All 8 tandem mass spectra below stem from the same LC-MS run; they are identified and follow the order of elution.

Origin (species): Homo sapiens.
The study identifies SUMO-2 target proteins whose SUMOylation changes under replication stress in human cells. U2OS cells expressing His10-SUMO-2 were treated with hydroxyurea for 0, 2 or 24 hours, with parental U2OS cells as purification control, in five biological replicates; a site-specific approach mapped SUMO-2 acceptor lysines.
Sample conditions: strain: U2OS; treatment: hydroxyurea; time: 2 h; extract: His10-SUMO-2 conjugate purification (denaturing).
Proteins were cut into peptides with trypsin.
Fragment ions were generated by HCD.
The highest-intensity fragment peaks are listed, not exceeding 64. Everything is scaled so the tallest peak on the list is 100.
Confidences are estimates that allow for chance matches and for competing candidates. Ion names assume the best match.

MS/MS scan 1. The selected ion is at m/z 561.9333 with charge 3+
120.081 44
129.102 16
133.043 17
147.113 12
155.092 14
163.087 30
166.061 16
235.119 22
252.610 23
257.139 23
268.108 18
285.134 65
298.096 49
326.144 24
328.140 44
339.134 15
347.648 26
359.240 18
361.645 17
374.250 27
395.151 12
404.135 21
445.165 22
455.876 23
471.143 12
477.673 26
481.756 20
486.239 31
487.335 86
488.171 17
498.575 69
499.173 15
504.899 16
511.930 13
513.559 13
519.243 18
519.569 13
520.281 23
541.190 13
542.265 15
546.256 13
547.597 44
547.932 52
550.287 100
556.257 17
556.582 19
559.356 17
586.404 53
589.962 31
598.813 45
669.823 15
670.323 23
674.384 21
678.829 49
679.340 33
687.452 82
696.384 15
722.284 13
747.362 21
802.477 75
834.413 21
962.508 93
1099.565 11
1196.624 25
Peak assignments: 120.08 (Imm-F) | 129.10 (y1-H2O) | 133.04 (Imm-C(cam)) | 147.11 (y1) | 163.09 (a1) | 235.12 (internal PH) | 298.10 (internal HC(cam)) | 328.14 (b2) | 361.65 (b5^2+) | 374.25 (y3) | 395.15 (internal HC(cam)P) | 481.76 (y8^2+) | 487.34 (y4) | 488.17 (b3) | 498.58 (y12^3+) | 499.17 (b7^2+) | 550.29 (y9^2+) | 556.26 (p-NH3^3+) | 586.40 (y5) | 598.81 (y10^2+) | 669.82 (y11-H2O^2+) | 670.32 (y11-H2O^2+ iso1) | 678.83 (y11^2+) | 687.45 (y6) | 722.28 (b5) | 747.36 (y12^2+) | 802.48 (y7) | 962.51 (y8) | 1099.57 (y9) | 1196.62 (y10)
Possible sequences:
* (carb)-FHC(cam)PHC(cam)DTVIARK (0.99)
Modifications: carbamylation on the N-terminus, carbamidomethylation on C3 and carbamidomethylation on C6
Backbone bonds with an ion: 11 of 12

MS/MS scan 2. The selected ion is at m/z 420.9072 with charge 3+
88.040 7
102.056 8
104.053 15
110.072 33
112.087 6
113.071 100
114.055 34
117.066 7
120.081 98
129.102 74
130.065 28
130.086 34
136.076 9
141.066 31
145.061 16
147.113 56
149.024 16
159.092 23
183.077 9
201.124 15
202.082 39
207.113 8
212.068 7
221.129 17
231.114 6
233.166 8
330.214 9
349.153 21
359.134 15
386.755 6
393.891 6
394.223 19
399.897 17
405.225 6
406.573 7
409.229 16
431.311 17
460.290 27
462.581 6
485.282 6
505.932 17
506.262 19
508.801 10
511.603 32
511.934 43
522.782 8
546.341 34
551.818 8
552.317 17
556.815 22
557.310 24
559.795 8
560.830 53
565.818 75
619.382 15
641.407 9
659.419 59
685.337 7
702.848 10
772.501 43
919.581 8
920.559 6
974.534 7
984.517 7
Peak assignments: 88.04 (Imm-D) | 112.09 (Imm-R-NH3) | 113.07 (a1) | 120.08 (Imm-F) | 129.10 (y1-H2O) | 130.09 (y1-NH3) | 141.07 (b1) | 147.11 (y1) | 202.08 (internal SN) | 330.21 (y5^2+) | 349.15 (internal SNF) | 386.76 (y6^2+) | 431.31 (y3) | 460.29 (y7^2+) | 508.80 (y8-NH3^2+) | 546.34 (y4) | 551.82 (y9-H2O^2+) | 552.32 (y9-NH3^2+) | 560.83 (y9^2+) | 641.41 (y5-H2O) | 659.42 (y5) | 772.50 (y6) | 919.58 (y7)
Possible sequences:
* (carb)-PSNFLLDRKK (0.99)
Modifications: carbamylation on the N-terminus
Backbone bonds with an ion: 7 of 9

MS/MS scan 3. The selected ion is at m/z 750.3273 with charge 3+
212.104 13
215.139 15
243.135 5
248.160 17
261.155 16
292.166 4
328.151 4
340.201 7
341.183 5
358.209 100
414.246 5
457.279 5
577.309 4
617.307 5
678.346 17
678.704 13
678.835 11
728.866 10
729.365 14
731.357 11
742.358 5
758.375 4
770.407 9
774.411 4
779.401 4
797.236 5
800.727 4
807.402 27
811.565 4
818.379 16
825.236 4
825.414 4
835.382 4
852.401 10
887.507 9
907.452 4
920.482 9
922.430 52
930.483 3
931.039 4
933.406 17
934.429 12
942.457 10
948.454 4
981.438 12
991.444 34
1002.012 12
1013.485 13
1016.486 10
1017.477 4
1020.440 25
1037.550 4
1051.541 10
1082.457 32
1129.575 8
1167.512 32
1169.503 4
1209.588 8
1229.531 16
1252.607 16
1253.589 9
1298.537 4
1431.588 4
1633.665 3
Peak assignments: 212.10 (internal PN) | 261.16 (y2) | 341.18 (y3-NH3) | 358.21 (y3) | 414.25 (b3) | 457.28 (y4) | 577.31 (b4) | 617.31 (y5) | 731.36 (y6) | 779.40 (a6) | 807.40 (b6) | 818.38 (y7) | 922.43 (b7) | 933.41 (y8) | 1020.44 (y9) | 1082.46 (b8) | 1167.51 (y10) | 1229.53 (b9) | 1298.54 (b10-H2O) | 1431.59 (b11)
Possible sequences:
* (carb)-ITRYTEDC(cam)FSDSNC(cam)VPNK (0.99)
Modifications: carbamylation on the N-terminus, carbamidomethylation on C8 and carbamidomethylation on C14
Backbone bonds with an ion: 13 of 17

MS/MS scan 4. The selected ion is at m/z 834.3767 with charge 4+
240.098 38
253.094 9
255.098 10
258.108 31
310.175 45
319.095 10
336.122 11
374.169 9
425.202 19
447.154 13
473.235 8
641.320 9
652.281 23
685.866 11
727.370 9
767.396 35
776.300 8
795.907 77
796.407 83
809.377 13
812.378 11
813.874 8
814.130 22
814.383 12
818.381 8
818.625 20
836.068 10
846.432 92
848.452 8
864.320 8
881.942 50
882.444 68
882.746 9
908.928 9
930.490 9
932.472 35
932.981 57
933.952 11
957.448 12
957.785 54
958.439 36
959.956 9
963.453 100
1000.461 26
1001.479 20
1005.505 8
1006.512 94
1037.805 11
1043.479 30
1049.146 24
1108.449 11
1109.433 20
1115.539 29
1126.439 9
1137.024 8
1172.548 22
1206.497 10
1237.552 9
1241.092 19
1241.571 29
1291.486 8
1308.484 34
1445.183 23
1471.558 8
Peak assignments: 255.10 (b2-CH4SO) | 310.18 (y2) | 319.10 (b2) | 425.20 (y3) | 447.15 (b3) | 685.87 (y13^2+) | 767.40 (y14^2+) | 795.91 (y15^2+) | 796.41 (y15^2+ iso1) | 818.38 (p-CH4SO^4+) | 818.63 (p-CH4SO^4+ iso1) | 846.43 (y16^2+) | 864.32 (b14-NH3^2+) | 881.94 (y17^2+) | 882.44 (y17^2+ iso1) | 932.47 (y8) | 963.45 (y26^3+) | 1005.51 (y19-NH3^2+) | 1049.15 (y28^3+) | 1172.55 (y22^2+) | 1241.09 (y23^2+) | 1308.48 (b10) | 1471.56 (b11)
Possible sequences:
* (ac)-M(ox)EQPFYHDDSYTATGYGRAPGGLSLHDYK (0.99)
Modifications: acetylation on the N-terminus and oxidation on M1
Backbone bonds with an ion: 15 of 28

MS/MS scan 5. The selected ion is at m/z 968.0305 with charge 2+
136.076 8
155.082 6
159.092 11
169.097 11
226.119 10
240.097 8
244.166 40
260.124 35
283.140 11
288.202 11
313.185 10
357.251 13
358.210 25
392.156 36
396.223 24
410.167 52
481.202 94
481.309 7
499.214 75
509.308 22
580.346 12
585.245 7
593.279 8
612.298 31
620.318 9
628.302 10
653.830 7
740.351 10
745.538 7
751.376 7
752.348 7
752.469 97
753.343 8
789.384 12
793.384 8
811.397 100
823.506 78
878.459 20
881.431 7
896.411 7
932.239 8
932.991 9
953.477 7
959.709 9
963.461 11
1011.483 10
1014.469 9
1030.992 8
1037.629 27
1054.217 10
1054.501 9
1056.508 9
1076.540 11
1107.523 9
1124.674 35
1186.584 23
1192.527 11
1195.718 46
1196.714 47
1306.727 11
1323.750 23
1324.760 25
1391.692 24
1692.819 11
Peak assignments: 169.10 (internal AP) | 240.10 (b2) | 244.17 (y2) | 260.12 (internal STA) | 283.14 (internal PAN) | 313.19 (internal ALQ) | 357.25 (y3) | 396.22 (internal PANL) | 410.17 (b4-H2O) | 481.20 (b5-H2O) | 499.21 (b5) | 509.31 (internal PANLL) | 612.30 (b6) | 740.35 (b7) | 752.47 (y7) | 793.38 (b8-H2O) | 811.40 (b8) | 823.51 (y8) | 1037.63 (y10) | 1124.67 (y11) | 1195.72 (y12) | 1196.71 (y12 iso1) | 1306.73 (y13-NH3) | 1323.75 (y13) | 1324.76 (y13 iso1)
Possible sequences:
* (pyro)-QQSTALQASTLAPANLLPK (0.99)
Modifications: cyclisation to pyroglutamate on the N-terminus
Backbone bonds with an ion: 10 of 18

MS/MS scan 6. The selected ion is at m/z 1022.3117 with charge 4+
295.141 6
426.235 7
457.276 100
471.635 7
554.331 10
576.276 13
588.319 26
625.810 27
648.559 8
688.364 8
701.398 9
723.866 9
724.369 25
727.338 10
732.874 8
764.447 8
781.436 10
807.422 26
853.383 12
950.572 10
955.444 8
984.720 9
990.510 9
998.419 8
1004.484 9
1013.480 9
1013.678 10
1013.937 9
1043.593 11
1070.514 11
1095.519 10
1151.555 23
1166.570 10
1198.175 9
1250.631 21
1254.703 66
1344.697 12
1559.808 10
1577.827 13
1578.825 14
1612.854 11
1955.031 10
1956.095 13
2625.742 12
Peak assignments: 426.24 (internal IPSQ) | 457.28 (y4) | 554.33 (internal PSQLK) | 576.28 (b11^2+) | 588.32 (y5) | 625.81 (b12^2+) | 701.40 (y6) | 723.87 (b14-H2O^2+) | 724.37 (b14-NH3^2+) | 727.34 (b7) | 732.87 (b14^2+) | 1043.59 (y9) | 1151.56 (b11) | 1250.63 (b12) | 1254.70 (y24^2+) | 1559.81 (b15-H2O) | 1577.83 (b15) | 1578.83 (b15 iso1) | 1955.03 (y19)
Possible sequences:
* IHSSQSSPQQAVLTIPSQLKPLSVNTSGGVQTILMPVNK isolated at M+1 (0.90)
Modifications: none
Backbone bonds with an ion: 10 of 38

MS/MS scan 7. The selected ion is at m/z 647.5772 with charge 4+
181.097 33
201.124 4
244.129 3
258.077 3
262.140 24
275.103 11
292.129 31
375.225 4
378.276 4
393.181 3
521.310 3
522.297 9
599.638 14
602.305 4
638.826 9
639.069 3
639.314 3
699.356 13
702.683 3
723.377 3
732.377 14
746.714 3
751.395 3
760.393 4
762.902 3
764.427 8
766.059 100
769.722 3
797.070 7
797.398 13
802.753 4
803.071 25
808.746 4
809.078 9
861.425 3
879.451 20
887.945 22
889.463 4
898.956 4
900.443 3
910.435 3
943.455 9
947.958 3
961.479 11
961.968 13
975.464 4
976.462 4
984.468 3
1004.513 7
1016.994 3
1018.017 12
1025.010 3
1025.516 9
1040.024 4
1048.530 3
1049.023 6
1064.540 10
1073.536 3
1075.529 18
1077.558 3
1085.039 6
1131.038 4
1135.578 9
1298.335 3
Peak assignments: 201.12 (internal TV) | 244.13 (y2-H2O) | 262.14 (y2) | 275.10 (b2-NH3) | 292.13 (b2) | 375.23 (y3) | 393.18 (b3) | 522.30 (y4) | 599.64 (y15^3+) | 699.36 (y18^3+) | 732.38 (y19^3+) | 766.06 (y20^3+) | 808.75 (y21^3+) | 809.08 (y21^3+ iso1) | 898.96 (y15^2+) | 910.44 (y8) | 947.96 (y16-NH3^2+) | 1040.02 (y18-NH3^2+) | 1048.53 (y18^2+) | 1049.02 (y18^2+ iso1)
Possible sequences:
* YQTVIADIC(cam)RRMGIGMAEFLDK (0.90)
Modifications: carbamidomethylation on C9
Backbone bonds with an ion: 9 of 21

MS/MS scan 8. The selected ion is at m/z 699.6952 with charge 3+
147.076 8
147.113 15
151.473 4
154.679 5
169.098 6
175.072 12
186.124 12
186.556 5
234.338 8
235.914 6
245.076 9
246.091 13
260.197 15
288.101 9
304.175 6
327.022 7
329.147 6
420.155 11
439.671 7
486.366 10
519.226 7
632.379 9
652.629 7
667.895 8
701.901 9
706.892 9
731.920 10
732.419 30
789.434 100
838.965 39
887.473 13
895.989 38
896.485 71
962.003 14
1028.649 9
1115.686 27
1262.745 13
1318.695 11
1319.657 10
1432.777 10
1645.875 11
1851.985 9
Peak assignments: 147.08 (a2) | 147.11 (y1) | 175.07 (b2) | 245.08 (internal DE) | 246.09 (internal MN) | 260.20 (y2) | 288.10 (b3-H2O) | 329.15 (internal NVD) | 420.16 (b4) | 486.37 (y4) | 519.23 (b5) | 731.92 (y13^2+) | 732.42 (y13^2+ iso1) | 789.43 (y14^2+) | 838.97 (y15^2+) | 887.47 (y16-NH3^2+) | 895.99 (y16^2+) | 896.49 (y16^2+ iso1) | 1028.65 (y9) | 1115.69 (y10) | 1262.75 (y11)
Possible sequences:
* SSMNVDEAFSSLARDILLK isolated at M+1 (0.90)
Modifications: none
Backbone bonds with an ion: 11 of 18